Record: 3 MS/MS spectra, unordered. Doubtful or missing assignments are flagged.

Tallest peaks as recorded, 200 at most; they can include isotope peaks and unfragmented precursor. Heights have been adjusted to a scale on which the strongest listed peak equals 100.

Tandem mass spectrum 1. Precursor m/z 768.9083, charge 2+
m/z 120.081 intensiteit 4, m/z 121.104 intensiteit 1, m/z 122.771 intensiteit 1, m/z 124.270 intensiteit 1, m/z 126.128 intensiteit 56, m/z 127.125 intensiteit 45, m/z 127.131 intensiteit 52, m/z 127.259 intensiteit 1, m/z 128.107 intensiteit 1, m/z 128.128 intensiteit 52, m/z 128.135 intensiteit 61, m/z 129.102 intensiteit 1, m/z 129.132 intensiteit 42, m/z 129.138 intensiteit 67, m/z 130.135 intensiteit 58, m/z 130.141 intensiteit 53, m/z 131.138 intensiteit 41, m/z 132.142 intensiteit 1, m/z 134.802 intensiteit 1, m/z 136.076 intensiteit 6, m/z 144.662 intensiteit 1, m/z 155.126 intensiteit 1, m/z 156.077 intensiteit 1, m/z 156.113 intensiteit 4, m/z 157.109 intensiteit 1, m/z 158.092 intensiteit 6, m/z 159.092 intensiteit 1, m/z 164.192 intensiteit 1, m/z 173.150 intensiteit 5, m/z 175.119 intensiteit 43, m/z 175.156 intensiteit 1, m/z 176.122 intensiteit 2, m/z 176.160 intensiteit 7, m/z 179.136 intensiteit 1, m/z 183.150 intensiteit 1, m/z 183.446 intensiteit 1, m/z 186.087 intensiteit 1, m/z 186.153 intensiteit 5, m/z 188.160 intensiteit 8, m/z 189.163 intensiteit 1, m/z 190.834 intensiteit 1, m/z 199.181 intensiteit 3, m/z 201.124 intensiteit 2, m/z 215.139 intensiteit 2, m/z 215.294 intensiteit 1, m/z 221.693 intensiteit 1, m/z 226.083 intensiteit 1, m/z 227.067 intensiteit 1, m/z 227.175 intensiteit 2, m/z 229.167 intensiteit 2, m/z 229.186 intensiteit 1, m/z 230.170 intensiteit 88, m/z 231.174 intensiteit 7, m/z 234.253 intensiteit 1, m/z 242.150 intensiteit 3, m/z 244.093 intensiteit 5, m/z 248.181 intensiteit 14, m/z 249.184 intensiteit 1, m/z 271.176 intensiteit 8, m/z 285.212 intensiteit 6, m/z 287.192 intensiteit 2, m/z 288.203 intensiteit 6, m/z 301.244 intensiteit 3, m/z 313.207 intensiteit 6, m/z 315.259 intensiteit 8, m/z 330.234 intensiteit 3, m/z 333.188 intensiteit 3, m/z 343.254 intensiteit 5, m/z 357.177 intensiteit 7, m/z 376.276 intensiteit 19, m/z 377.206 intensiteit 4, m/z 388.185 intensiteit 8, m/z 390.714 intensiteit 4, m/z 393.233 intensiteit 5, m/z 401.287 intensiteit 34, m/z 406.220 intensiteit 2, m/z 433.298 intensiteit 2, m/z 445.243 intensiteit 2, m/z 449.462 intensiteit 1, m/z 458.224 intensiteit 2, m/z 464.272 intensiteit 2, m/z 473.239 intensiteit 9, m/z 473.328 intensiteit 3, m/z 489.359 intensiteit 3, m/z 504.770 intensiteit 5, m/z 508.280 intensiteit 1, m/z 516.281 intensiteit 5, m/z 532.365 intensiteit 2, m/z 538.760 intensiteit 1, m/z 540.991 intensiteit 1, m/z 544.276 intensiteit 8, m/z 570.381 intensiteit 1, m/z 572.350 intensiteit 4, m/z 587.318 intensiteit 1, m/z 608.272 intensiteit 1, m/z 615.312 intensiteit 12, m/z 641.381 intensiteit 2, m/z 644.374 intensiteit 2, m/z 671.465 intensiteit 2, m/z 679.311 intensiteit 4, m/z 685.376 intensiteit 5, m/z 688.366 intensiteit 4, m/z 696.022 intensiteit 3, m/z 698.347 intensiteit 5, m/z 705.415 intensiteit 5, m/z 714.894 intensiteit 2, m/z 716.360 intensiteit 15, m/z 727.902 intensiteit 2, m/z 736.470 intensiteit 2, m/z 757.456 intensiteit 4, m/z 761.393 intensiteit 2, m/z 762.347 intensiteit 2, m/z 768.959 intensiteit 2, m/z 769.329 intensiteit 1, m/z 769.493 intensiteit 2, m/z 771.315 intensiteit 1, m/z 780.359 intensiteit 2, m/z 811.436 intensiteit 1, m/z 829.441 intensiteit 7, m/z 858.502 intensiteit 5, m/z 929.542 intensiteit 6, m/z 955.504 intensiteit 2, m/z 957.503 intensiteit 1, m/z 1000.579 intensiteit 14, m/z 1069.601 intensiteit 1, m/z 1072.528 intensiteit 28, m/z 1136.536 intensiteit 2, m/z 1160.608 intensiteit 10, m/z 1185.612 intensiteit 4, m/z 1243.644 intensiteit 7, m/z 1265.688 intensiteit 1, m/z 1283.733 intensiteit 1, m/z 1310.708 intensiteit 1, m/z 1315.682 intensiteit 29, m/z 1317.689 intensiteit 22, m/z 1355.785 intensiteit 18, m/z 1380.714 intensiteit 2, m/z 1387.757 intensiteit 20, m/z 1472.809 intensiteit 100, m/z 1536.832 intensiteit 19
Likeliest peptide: [TMT6plex]-M[Oxidation]C[Carbamidomethyl]AATLQDIIR - secure, 99%
Modified residues: a TMT 6/10/11-plex tag on the N-terminus, oxidation on M1 and carbamidomethylation on C2; Mass error: +1.2 ppm; Cleavage: one end was not made by the enzyme
Annotation: 230.170 (tag ion), 129.138 (reporter), 128.135 (reporter), 130.135 (reporter), 126.128 (reporter), 130.141 (reporter), 127.131 (reporter), 128.128 (reporter), 127.125 (reporter), 175.119 (y1+), 129.132 (reporter), 131.138 (reporter), 401.287 (y3+), 1072.528 (b8-CH4SO+), 716.360 (b5-CH4SO+), 1000.579 (y9+), 615.312 (b4-CH4SO+), 1160.608 (y10+), 473.239 (b2-CH4SO+), 271.176 (y2-NH3+), 544.276 (b3-CH4SO+), 231.174 (tag ion M+1), 829.441 (b6-CH4SO+), 929.542 (y8+), 288.203 (y2+), 158.092 (y1-NH3+), 858.502 (y7+), 757.456 (y6+), 679.311 (b4+), 377.206 (b1+), 1185.612 (b9-CH4SO+), 176.122 (y1+ M+1), 644.374 (y5+), 762.347 (b5-H2O+), 1136.536 (b8+), 780.359 (b5+), 608.272 (b3+), 157.109 (y1-H2O+), 957.503 (b7-CH4SO+), 132.142 (reporter M+1)

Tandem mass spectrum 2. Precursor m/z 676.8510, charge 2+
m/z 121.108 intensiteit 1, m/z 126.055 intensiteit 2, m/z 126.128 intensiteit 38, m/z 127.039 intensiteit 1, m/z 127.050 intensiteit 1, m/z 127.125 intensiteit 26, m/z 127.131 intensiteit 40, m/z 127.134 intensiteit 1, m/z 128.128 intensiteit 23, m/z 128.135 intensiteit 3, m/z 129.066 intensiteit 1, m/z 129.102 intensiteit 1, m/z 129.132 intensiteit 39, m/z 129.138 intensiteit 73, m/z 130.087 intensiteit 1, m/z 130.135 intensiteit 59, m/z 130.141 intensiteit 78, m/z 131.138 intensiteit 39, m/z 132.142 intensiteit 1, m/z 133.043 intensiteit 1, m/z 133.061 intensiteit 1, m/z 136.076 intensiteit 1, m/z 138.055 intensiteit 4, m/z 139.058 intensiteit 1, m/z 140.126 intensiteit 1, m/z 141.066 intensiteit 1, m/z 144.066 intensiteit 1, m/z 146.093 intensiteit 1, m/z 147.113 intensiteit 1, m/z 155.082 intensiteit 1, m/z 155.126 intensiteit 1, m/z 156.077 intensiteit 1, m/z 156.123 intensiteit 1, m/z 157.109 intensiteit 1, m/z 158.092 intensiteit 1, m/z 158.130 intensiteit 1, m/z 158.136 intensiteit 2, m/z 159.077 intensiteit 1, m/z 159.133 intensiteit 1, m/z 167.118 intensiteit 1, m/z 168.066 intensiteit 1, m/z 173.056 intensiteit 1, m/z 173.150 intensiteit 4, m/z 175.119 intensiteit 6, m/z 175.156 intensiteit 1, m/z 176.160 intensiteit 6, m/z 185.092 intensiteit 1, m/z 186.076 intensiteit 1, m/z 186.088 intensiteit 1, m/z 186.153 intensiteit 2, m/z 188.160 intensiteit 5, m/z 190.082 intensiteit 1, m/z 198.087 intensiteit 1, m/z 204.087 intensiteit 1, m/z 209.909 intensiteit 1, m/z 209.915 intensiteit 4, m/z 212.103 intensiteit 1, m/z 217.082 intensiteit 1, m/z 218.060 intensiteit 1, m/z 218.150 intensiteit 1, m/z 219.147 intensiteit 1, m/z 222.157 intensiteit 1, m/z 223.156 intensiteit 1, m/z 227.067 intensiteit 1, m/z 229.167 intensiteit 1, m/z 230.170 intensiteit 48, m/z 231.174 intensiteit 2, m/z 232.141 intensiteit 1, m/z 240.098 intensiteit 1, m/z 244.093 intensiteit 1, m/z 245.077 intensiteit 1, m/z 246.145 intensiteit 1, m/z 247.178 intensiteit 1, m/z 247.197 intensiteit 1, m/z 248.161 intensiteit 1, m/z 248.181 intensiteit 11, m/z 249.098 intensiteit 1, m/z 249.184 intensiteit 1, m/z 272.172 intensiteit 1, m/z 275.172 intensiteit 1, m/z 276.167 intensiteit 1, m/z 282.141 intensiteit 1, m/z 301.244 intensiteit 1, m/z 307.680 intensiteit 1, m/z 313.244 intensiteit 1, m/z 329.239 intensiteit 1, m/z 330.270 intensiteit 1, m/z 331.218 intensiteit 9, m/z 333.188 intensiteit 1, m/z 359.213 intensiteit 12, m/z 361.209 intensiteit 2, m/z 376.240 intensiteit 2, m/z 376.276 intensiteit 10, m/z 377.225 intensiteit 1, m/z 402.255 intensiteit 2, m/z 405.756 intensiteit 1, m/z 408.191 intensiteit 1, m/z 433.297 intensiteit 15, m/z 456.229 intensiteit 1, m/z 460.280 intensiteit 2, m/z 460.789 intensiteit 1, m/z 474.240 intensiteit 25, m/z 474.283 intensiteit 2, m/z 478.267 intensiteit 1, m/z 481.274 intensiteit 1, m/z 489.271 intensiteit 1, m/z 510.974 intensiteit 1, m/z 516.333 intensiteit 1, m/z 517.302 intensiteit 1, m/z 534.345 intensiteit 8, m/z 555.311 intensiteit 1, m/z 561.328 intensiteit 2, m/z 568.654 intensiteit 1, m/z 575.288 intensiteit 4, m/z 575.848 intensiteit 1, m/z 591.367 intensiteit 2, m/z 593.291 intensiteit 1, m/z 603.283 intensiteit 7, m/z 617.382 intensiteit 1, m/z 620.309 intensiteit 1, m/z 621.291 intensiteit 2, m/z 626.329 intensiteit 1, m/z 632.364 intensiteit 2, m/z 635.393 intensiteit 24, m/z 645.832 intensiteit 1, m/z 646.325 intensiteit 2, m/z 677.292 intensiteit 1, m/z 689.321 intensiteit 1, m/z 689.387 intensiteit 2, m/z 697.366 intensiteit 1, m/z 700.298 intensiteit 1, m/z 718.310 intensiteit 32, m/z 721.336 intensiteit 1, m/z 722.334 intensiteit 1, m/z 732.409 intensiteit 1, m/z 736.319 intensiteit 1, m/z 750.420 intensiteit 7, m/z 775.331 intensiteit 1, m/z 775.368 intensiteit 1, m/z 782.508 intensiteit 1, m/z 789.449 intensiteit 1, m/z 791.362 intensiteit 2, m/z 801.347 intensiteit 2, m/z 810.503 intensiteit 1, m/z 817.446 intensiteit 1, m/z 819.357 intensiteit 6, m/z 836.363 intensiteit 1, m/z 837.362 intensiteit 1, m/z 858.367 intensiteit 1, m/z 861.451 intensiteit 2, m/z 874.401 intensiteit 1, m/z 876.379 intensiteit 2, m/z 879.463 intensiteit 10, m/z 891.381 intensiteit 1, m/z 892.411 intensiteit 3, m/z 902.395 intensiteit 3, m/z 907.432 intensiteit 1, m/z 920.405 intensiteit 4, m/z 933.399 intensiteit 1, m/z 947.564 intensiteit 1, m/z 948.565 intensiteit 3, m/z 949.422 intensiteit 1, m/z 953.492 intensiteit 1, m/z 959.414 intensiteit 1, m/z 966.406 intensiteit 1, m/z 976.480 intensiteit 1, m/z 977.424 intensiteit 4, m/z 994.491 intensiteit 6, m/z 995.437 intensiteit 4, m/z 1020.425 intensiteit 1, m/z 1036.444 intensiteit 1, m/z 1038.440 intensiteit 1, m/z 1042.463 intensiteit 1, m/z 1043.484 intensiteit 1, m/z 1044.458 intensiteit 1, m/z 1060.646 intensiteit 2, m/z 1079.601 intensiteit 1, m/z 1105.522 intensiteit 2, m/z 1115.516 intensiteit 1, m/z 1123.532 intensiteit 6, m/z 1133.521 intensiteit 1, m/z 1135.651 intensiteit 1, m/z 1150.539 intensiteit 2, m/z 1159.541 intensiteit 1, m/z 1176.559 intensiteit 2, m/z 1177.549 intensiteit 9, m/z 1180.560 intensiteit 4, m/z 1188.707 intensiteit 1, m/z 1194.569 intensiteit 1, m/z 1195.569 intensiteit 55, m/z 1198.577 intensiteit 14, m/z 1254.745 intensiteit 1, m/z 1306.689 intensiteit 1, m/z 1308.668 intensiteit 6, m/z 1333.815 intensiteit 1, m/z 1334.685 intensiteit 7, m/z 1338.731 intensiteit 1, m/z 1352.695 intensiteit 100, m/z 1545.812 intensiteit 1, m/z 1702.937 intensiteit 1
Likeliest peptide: [TMT6plex]-EDEDTTGK[TMT6plex] - secure, 99%
Modified residues: a TMT 6/10/11-plex tag on the N-terminus and a TMT 6/10/11-plex tag on K8; Mass error: +0.1 ppm; Cleavage: one end was not made by the enzyme
Annotation: 1352.695 (parent+), 130.141 (reporter), 129.138 (reporter), 130.135 (reporter), 230.170 (tag ion), 127.131 (reporter), 129.132 (reporter), 131.138 (reporter), 126.128 (reporter), 718.310 (b4+), 127.125 (reporter), 474.240 (b2+), 635.393 (y4+), 128.128 (reporter), 433.297 (y2+), 359.213 (b1+), 376.276 (y1+), 879.463 (y6+), 331.218 (a1+), 534.345 (y3+), 603.283 (b3+), 750.420 (y5+), 994.491 (y7+), 819.357 (b5+), 575.288 (a3+), 920.405 (b6+), 977.424 (b7+), 128.135 (reporter), 902.395 (b6-H2O+), 892.411 (a6+), 861.451 (y6-H2O+), 231.174 (tag ion M+1), 791.362 (a5+), 801.347 (b5-H2O+), 617.382 (y4-H2O+), 132.142 (reporter M+1), 732.409 (y5-H2O+), 516.333 (y3-H2O+), 959.414 (b7-H2O+), 700.298 (b4-H2O+), 456.229 (b2-H2O+), 976.480 (y7-H2O+), 127.134 (reporter)

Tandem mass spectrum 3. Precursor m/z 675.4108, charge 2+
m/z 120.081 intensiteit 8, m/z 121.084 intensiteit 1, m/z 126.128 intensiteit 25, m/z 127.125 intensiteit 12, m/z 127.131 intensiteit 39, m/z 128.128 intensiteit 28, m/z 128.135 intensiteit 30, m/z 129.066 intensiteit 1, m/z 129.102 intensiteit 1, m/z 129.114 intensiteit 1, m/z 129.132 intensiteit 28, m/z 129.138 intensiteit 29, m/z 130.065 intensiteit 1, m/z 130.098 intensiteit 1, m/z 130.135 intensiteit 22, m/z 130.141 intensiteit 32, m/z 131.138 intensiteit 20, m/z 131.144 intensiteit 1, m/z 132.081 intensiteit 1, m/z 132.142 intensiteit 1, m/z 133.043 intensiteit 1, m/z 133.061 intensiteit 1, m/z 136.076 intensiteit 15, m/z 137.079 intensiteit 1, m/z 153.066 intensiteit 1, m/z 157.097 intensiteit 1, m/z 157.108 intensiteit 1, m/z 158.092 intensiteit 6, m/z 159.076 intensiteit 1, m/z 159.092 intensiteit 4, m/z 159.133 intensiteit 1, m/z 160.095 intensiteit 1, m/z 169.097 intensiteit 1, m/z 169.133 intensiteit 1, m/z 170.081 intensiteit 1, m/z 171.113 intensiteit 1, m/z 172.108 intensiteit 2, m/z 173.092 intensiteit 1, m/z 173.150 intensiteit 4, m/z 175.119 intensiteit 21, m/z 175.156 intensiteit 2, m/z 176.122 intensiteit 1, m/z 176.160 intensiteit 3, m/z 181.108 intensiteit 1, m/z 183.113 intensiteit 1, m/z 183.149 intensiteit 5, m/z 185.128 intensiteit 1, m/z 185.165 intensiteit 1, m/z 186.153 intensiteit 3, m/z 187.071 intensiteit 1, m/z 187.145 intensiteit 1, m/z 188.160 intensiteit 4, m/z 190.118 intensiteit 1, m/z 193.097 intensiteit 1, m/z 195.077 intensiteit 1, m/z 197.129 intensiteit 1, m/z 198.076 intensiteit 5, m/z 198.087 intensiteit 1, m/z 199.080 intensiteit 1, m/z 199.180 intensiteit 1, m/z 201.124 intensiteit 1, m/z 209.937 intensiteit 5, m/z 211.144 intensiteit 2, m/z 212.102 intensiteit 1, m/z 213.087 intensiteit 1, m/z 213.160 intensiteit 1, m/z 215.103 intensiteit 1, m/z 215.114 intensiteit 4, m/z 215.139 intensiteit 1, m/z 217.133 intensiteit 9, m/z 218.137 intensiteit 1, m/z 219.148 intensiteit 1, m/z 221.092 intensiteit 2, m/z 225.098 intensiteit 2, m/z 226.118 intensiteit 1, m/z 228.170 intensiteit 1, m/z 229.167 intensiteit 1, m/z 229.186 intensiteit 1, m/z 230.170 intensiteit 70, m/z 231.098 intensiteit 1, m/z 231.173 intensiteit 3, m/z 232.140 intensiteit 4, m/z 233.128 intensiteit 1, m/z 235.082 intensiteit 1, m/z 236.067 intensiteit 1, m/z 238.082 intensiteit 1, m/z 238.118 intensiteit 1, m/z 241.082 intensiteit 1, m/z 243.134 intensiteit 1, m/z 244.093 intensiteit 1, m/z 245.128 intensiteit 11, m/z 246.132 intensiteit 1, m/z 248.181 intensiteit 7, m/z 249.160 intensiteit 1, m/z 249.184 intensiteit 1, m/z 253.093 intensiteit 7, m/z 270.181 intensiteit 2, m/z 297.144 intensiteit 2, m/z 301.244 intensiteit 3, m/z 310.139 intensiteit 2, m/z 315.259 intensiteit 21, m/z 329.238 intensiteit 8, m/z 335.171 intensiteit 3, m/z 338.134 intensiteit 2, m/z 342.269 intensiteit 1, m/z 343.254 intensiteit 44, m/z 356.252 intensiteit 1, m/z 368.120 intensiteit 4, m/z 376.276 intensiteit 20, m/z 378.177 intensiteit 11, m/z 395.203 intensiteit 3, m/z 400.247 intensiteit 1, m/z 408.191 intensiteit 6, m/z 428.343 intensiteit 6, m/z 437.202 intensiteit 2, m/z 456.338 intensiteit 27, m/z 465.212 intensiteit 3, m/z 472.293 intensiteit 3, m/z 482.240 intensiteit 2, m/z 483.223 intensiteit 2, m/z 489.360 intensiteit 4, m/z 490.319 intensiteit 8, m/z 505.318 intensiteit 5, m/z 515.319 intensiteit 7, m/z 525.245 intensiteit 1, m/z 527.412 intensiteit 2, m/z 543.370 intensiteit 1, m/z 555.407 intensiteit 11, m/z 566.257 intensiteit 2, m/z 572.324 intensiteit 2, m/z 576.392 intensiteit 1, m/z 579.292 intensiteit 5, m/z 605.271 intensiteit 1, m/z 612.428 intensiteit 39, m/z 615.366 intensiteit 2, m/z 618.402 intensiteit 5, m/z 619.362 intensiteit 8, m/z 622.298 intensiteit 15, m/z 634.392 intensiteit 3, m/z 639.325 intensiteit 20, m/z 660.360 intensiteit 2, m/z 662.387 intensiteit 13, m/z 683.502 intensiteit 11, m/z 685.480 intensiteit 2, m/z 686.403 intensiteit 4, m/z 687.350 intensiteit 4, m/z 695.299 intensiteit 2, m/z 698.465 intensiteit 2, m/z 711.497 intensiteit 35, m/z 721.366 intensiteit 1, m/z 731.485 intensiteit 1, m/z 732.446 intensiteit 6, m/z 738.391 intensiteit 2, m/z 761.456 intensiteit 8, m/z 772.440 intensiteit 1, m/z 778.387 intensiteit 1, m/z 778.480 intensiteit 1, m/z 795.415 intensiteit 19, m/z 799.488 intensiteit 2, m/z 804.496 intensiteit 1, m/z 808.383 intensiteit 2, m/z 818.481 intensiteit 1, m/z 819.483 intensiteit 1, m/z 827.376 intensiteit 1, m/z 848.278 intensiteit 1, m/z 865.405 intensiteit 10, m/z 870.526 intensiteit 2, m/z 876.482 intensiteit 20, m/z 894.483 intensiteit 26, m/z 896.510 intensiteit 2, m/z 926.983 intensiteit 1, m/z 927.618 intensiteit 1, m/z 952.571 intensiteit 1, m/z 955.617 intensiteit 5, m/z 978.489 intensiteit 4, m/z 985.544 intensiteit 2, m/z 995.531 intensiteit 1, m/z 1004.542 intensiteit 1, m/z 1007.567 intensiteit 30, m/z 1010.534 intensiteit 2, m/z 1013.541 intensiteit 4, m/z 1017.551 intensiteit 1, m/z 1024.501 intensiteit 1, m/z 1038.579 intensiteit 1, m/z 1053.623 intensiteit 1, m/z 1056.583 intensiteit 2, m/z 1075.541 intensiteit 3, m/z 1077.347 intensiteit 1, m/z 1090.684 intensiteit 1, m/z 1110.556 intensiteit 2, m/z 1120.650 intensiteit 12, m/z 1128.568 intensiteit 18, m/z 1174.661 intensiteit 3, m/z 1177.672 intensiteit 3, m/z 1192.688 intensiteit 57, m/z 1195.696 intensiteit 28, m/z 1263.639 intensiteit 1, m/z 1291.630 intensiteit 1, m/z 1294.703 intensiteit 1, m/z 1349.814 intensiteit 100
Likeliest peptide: [TMT6plex]-LIVGVPFYGR - favoured, 75%
Annotation: 1349.814 (parent+), 230.170 (tag ion), 343.254 (b1+), 127.131 (reporter), 612.428 (b4+), 711.497 (b5+), 130.141 (reporter), 1007.567 (y9+), 128.135 (reporter), 129.138 (reporter), 128.128 (reporter), 129.132 (reporter), 456.338 (b2+), 894.483 (y8+), 126.128 (reporter), 130.135 (reporter), 175.119 (y1+), 315.259 (a1+), 131.138 (reporter), 639.325 (y5+), 795.415 (y7+), 622.298 (y5-NH3+), 136.076 (imm(Y)), 127.125 (reporter), 555.407 (b3+), 683.502 (a5+), 378.177 (y3-NH3+), 120.081 (imm(F)), 428.343 (a2+), 158.092 (y1-NH3+), 408.191 (internal PFY), 955.617 (b7+), 215.114 (y2-NH3+), 232.140 (y2+), 395.203 (y3+), 231.173 (tag ion M+1), 465.212 (internal PFYG), 738.391 (y6+), 527.412 (a3+), 270.181 (internal IVG), 525.245 (y4-NH3+), 927.618 (a7+), 721.366 (y6-NH3+), 778.387 (y7-NH3+), 157.108 (y1-H2O+), 137.079 (imm(Y) M+1), 176.122 (y1+ M+1), 132.142 (reporter M+1), 129.114 (imm(R)), 121.084 (imm(F) M+1), 131.144 (reporter)

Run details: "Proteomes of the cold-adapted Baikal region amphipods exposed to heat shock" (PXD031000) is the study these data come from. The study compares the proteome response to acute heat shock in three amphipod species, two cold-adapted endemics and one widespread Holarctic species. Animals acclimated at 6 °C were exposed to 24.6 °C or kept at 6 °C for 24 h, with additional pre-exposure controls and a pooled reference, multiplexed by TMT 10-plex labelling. Enzymatic digestion was performed using trypsin. Analysis was carried out on Q Exactive. Where isotope peaks gave a fragment's charge, it was converted to its singly charged m/z.